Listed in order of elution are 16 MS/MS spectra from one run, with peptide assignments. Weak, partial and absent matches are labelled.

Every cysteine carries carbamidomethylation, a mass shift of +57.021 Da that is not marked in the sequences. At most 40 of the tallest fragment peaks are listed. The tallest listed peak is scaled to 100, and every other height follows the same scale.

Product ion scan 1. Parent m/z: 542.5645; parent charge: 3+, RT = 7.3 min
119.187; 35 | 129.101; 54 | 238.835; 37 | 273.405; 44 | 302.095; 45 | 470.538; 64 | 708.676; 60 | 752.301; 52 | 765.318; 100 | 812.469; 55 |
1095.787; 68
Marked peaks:
m/z 765.318: y7
m/z 129.101: y1-H2O
Sequence: KEDEANSSGSESEEK (prob. 0.60); another sequence or form (prob. 0.40)

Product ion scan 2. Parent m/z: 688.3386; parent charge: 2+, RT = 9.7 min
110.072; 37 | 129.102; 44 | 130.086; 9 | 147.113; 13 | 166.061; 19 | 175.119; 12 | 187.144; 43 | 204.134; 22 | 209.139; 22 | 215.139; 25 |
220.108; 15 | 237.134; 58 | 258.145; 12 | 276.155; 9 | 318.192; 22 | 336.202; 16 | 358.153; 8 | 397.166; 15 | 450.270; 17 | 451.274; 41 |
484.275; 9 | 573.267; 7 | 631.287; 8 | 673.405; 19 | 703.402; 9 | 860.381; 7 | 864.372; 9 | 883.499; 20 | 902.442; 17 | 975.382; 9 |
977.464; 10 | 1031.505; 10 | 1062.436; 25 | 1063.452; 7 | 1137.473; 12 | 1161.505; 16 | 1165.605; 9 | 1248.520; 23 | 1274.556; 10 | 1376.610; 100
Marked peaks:
m/z 147.113: y1
m/z 276.155: y2
m/z 902.442: y8
m/z 1031.505: y9
m/z 129.102: y1-H2O
m/z 130.086: y1-NH3
m/z 258.145: y2-H2O
Sequence: [+42.0106]-SSKENNEVAVEK (prob. 0.90)
Modifications: acetylation on the N-terminus; Precursor error: -0.0 ppm; Intensity explained: 14%; Cleavages seen: 4 of 11; From protein: Acidic leucine-rich nuclear phosphoprotein 32 family member B (551774, A0A7M7R8Y4)

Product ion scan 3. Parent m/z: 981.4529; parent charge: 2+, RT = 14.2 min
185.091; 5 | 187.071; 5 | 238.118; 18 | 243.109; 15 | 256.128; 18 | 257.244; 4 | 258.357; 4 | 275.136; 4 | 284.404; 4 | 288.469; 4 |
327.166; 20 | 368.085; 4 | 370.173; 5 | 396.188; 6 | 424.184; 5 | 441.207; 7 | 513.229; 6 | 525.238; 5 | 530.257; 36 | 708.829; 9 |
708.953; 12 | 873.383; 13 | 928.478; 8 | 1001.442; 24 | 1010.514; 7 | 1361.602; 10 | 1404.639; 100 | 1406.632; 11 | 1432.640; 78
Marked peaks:
m/z 275.136: y3
m/z 530.257: y6
m/z 873.383: b7
m/z 1001.442: b8
m/z 1361.602: b12
m/z 1432.640: b13
m/z 187.071: y2-NH3
m/z 513.229: y6-NH3
m/z 1404.639: a13
m/z 238.118: SAP-H2O internal
m/z 256.128: SAP internal
m/z 327.166: APSA internal
m/z 441.207: PSAAN internal
Sequence: MREEQQAQATTSAPSAANA (prob. 0.90)
Modifications: none; Precursor error: +0.2 ppm; Intensity explained: 76%; Cleavages seen: 5 of 18; From protein: 60S ribosomal protein L3 (LOC552445, A0A7M7TG21)

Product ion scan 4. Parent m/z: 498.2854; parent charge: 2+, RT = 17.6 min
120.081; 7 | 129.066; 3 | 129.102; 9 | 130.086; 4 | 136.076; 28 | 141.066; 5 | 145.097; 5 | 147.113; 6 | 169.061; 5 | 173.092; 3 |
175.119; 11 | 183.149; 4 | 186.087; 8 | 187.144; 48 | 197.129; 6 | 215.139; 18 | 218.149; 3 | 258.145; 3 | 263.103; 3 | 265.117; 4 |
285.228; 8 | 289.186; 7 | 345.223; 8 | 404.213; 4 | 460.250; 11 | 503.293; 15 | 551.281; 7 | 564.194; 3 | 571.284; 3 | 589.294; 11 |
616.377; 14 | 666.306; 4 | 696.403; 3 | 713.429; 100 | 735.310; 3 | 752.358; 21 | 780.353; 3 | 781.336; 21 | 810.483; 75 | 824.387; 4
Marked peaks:
m/z 175.119: y1
m/z 503.293: y4
m/z 616.377: y5
m/z 713.429: y6
m/z 810.483: y7
m/z 186.087: b2
m/z 696.403: y6-NH3
m/z 169.061: b2-NH3
m/z 187.144: LT-CO internal
m/z 197.129: LT-H2O internal
m/z 215.139: LT internal
Sequence: ANPPLTNLR (prob. 0.99)
Modifications: none; Precursor error: +0.3 ppm; Intensity explained: 60%; Cleavages seen: 5 of 8; From protein: Protein borderless isoform X1 (LOC551628, A0A7M7H2N3)

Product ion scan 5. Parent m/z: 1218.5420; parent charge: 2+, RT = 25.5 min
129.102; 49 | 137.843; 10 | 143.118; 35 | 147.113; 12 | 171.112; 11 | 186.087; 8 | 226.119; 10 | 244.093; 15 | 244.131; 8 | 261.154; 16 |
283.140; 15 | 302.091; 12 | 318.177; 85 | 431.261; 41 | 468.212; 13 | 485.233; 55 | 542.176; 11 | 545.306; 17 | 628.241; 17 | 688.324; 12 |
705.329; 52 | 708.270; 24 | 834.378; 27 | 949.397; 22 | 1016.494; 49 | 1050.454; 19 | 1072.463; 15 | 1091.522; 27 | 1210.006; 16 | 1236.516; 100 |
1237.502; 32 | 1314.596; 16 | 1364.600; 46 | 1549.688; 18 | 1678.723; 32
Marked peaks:
m/z 147.113: y1
m/z 261.154: y2
m/z 318.177: y3
m/z 431.261: y4
m/z 545.306: y5
m/z 705.329: y6
m/z 834.378: y7
m/z 949.397: y8
m/z 1050.454: y9
m/z 1236.516: y11
m/z 1364.600: y12
m/z 1549.688: y14
m/z 1678.723: y15
m/z 171.112: b2
m/z 485.233: b5
m/z 1072.463: b10
m/z 129.102: y1-H2O
m/z 244.131: y2-NH3
m/z 468.212: b5-NH3
m/z 628.241: b6-NH3
m/z 143.118: a2
m/z 1210.006: precursor-NH3++
m/z 186.087: AN internal
m/z 244.093: NE internal
Sequence: GIANECIENAKGETDECNIGNK (prob. 0.99)
Modifications: only the fixed ones; Precursor error: +0.1 ppm; Intensity explained: 77%; Cleavages seen: 15 of 21; From protein: Odorant binding protein 2 precursor (Obp2, A0A8U0WQ64)

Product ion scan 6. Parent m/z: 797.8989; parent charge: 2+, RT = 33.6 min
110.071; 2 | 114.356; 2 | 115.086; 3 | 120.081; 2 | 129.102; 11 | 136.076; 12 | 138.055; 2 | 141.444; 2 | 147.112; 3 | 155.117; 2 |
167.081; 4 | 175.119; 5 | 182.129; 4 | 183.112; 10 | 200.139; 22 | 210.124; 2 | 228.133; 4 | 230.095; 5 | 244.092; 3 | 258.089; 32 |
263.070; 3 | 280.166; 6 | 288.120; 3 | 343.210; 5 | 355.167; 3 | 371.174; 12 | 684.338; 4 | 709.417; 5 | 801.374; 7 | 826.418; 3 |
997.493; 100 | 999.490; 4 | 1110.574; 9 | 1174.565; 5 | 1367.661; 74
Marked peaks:
m/z 175.119: y1
m/z 343.210: y3
m/z 801.374: y7
m/z 997.493: y9
m/z 1110.574: y10
m/z 1367.661: y12
m/z 684.338: y12++
m/z 228.133: b2
m/z 210.124: b2-H2O
m/z 200.139: a2
m/z 230.095: PC-CO internal
m/z 258.089: PC internal
m/z 371.174: PCL internal
Sequence: QVPCLPVAEEEPAR (prob. 0.90)
Modifications: only the fixed ones; Precursor error: +0.7 ppm; Intensity explained: 75%; Cleavages seen: 6 of 13

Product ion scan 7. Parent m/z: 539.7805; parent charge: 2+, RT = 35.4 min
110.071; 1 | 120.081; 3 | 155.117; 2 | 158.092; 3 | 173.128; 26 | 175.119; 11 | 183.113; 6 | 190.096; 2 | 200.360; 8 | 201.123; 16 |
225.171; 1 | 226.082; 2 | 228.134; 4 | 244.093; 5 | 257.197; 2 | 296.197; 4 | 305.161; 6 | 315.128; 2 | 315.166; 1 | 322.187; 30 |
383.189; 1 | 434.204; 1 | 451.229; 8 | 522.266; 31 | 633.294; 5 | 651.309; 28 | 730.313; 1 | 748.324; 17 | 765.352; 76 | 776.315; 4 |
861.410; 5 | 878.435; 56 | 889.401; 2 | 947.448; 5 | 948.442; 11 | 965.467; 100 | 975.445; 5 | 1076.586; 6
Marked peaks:
m/z 175.119: y1
m/z 322.187: y2
m/z 451.229: y3
m/z 522.266: y4
m/z 651.309: y5
m/z 765.352: y6
m/z 878.435: y7
m/z 965.467: y8
m/z 201.123: b2
m/z 158.092: y1-NH3
m/z 305.161: y2-NH3
m/z 434.204: y3-NH3
m/z 633.294: y5-H2O
m/z 748.324: y6-NH3
m/z 861.410: y7-NH3
m/z 947.448: y8-H2O
m/z 948.442: y8-NH3
m/z 183.113: b2-H2O
m/z 296.197: b3-H2O
m/z 173.128: a2
m/z 226.082: NE-H2O internal
m/z 228.134: LN internal
m/z 244.093: NE internal
m/z 315.128: NEA internal
m/z 315.166: SLN internal
m/z 120.081: F immonium
Sequence: ISLNEAEFR (prob. 0.99)
Modifications: none; Precursor error: +0.9 ppm; Intensity explained: 93%; Cleavages seen: 8 of 8; From protein: Transaldolase (LOC413867, A0A7M7GSI8)

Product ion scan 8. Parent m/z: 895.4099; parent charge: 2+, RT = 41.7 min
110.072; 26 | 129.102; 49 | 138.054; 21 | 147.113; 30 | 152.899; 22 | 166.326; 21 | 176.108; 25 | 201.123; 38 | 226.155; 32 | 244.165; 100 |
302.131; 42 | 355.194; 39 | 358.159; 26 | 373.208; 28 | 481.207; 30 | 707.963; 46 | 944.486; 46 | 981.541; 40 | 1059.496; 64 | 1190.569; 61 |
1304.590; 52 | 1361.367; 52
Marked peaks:
m/z 147.113: y1
m/z 244.165: y2
m/z 373.208: y3
m/z 944.486: y8
m/z 1190.569: y10
m/z 1304.590: y11
m/z 358.159: b3
m/z 129.102: y1-H2O
m/z 226.155: y2-H2O
m/z 355.194: y3-H2O
m/z 201.123: a2
Sequence: LDEQNMDIDETIEPK (prob. 0.99)
Modifications: none; Precursor error: -2.0 ppm; Intensity explained: 56%; Cleavages seen: 7 of 14; From protein: Uncharacterized protein LOC551566 (LOC551566, A0A7M7L9E6)

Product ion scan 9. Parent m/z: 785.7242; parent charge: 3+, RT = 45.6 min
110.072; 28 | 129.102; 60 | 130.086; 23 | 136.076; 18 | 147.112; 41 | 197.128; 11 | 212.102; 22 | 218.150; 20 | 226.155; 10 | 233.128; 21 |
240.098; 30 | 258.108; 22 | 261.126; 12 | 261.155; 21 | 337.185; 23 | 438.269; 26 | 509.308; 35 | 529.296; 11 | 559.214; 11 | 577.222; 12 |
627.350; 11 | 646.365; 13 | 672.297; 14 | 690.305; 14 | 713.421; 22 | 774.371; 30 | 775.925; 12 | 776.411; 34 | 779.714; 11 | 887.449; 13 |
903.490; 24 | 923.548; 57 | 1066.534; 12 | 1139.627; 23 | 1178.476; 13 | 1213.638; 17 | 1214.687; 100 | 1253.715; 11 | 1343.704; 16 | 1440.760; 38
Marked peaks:
m/z 147.112: y1
m/z 261.155: y2
m/z 774.371: y6
m/z 887.449: y7
m/z 258.108: b2
m/z 129.102: y1-H2O
m/z 130.086: y1-NH3
m/z 240.098: b2-H2O
m/z 779.714: precursor-H2O+++
Sequence: QELEGLRQEEQQLEQQQNK (prob. 0.90)
Modifications: none; Precursor error: +1.9 ppm; Intensity explained: 27%; Cleavages seen: 5 of 18; From protein: Epidermal growth factor receptor substrate 15-like 1 isoform X1 (LOC727227, A0A7M7MKR6)

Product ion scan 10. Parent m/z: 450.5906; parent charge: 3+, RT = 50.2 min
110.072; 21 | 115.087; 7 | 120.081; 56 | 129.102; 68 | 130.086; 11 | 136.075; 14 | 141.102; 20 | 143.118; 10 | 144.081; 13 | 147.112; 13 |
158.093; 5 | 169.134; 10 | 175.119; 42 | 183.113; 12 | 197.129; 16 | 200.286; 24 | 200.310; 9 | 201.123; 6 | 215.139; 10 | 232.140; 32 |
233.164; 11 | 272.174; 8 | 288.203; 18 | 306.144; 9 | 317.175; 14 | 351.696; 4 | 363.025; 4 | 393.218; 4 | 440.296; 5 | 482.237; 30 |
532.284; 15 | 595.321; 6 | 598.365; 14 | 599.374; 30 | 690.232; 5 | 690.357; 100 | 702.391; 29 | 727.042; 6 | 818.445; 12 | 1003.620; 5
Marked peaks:
m/z 175.119: y1
m/z 232.140: y2
m/z 690.357: y6
m/z 818.445: y7
m/z 158.093: y1-NH3
m/z 233.164: a2
m/z 306.144: FGT internal
m/z 120.081: F immonium
Sequence: IFGTLKPVFDGR (prob. 0.80); another sequence or form (prob. 0.20)

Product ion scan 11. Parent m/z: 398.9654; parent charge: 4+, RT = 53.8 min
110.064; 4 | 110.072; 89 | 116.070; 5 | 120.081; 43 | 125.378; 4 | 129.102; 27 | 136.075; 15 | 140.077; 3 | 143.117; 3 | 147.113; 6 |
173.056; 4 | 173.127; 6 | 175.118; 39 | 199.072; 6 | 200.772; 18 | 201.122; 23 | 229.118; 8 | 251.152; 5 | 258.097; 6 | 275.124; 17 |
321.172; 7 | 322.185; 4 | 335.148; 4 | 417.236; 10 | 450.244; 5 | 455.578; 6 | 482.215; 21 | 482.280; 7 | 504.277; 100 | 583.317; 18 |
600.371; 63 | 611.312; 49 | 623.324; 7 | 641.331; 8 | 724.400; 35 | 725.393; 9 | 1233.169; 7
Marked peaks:
m/z 175.118: y1
m/z 504.277: y4
m/z 641.331: y5
m/z 321.172: y5++
m/z 455.578: y11+++
m/z 229.118: b2
m/z 623.324: y5-H2O
m/z 201.122: a2
m/z 251.152: LH internal
m/z 611.312: PLRDE internal
m/z 724.400: PLRDEL internal
m/z 110.072: H immonium
Sequence: VEPLRDELHSLER (prob. 0.90)
Modifications: none; Precursor error: +0.4 ppm; Intensity explained: 54%; Cleavages seen: 4 of 12; From protein: Dynein heavy chain, cytoplasmic (LOC725068, A0A7M7L8C8)

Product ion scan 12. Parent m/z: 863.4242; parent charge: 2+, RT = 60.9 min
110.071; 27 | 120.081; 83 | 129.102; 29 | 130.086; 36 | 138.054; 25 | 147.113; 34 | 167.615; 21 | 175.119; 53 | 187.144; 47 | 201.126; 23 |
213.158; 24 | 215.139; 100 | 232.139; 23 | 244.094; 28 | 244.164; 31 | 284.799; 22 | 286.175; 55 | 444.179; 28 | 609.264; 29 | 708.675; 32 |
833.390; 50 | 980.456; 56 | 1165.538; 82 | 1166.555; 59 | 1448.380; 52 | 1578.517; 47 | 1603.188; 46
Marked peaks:
m/z 175.119: y1
m/z 232.139: y2
m/z 833.390: y7
m/z 980.456: y8
m/z 1165.538: y10
m/z 215.139: b2
m/z 286.175: b3
m/z 187.144: a2
m/z 244.094: NE internal
m/z 120.081: F immonium
Sequence: TLAFQGQFMNNELGR (prob. 0.99)
Modifications: none; Precursor error: +2.0 ppm; Intensity explained: 51%; Cleavages seen: 7 of 14; From protein: 28S ribosomal protein S27, mitochondrial (LOC726673, A0A7M7GMS5)

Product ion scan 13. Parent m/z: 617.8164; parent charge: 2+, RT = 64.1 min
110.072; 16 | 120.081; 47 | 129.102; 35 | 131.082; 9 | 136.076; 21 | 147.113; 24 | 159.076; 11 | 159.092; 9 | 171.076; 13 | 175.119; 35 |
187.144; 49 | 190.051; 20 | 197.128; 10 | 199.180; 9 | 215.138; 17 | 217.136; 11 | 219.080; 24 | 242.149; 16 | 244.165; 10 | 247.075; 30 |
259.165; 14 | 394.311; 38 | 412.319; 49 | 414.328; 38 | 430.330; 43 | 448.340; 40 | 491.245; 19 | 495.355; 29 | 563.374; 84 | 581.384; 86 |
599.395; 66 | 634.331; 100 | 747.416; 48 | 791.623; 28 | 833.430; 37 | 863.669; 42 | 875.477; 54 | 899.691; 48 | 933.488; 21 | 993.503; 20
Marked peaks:
m/z 175.119: y1
m/z 634.331: y5
m/z 747.416: y6
m/z 875.477: y7
m/z 247.075: b2
m/z 219.080: a2
m/z 120.081: F immonium
Sequence: DMIQLPFQSR (prob. 0.99)
Modifications: none; Precursor error: +0.5 ppm; Intensity explained: 26%; Cleavages seen: 5 of 9; From protein: Ferrochelatase (409922, A0A7M7H0Z4)

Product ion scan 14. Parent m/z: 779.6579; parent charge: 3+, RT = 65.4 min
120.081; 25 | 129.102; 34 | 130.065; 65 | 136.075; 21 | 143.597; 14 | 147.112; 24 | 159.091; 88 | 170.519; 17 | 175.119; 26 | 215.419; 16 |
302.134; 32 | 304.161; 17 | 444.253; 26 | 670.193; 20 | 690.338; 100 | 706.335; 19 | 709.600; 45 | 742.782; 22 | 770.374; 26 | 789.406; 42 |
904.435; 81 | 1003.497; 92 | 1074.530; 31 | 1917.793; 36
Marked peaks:
m/z 175.119: y1
m/z 690.338: y6
m/z 789.406: y7
m/z 904.435: y8
m/z 1003.497: y9
m/z 1074.530: y10
m/z 302.134: DVS internal
m/z 159.091: W immonium
Sequence: MADENGDDDNWAVDVSEEAVR (prob. 0.90)
Modifications: none; Precursor error: +0.8 ppm; Intensity explained: 54%; Cleavages seen: 6 of 20; From protein: Eukaryotic translation initiation factor 5 (408979, A0A7M7R362)

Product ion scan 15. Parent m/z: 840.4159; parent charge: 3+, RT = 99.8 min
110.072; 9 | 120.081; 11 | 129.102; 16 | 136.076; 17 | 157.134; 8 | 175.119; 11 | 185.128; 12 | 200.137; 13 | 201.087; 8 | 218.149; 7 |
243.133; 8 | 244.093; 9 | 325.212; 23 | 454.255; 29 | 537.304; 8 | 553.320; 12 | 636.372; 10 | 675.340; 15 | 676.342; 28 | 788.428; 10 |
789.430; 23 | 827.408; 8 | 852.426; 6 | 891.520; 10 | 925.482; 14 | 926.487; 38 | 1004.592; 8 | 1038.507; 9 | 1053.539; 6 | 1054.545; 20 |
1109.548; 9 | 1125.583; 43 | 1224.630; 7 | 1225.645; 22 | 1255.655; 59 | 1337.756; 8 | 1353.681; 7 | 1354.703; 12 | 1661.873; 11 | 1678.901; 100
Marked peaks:
m/z 218.149: y2
m/z 827.408: y7
m/z 1255.655: y11
m/z 1354.703: y12
m/z 185.128: b2
m/z 129.102: y1-H2O
m/z 200.137: y2-H2O
m/z 157.134: a2
m/z 110.072: H immonium
m/z 120.081: F immonium
m/z 136.076: Y immonium
Sequence: IAEAMGDSLYNVPAFLTANHWAK (prob. 0.60); another sequence or form (prob. 0.40)

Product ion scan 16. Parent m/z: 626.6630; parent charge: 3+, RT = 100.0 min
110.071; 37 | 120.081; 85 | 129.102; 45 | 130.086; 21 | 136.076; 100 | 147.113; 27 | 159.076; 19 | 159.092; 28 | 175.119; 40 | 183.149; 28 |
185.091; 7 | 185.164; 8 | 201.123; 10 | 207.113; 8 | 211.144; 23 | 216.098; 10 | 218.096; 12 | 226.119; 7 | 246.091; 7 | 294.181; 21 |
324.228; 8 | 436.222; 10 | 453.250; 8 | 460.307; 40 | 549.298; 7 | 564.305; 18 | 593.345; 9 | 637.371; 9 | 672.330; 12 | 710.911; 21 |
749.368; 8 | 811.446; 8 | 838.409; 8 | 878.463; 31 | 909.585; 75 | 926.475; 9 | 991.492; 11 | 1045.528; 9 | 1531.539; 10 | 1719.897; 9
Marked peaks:
m/z 147.113: y1
m/z 294.181: y2
m/z 564.305: y5
m/z 878.463: y8
m/z 453.250: b4
m/z 637.371: b6
m/z 129.102: y1-H2O
m/z 130.086: y1-NH3
m/z 436.222: b4-NH3
m/z 549.298: b5-NH3
m/z 749.368: b7-NH3
m/z 324.228: PLL internal
m/z 120.081: F immonium
m/z 136.076: Y immonium
Sequence: QNPLLAEAYSNLGNVFK (prob. 0.90)
Modifications: none; Precursor error: -0.6 ppm; Intensity explained: 46%; Cleavages seen: 6 of 16; From protein: protein O-GlcNAc transferase (LOC551425, A0A7M7R9W3)

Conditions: Species: Apis mellifera. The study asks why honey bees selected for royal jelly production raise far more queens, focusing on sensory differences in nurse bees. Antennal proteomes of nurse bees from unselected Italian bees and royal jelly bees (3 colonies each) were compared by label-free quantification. The peptides result from digestion with trypsin. Source instrument: Q Exactive.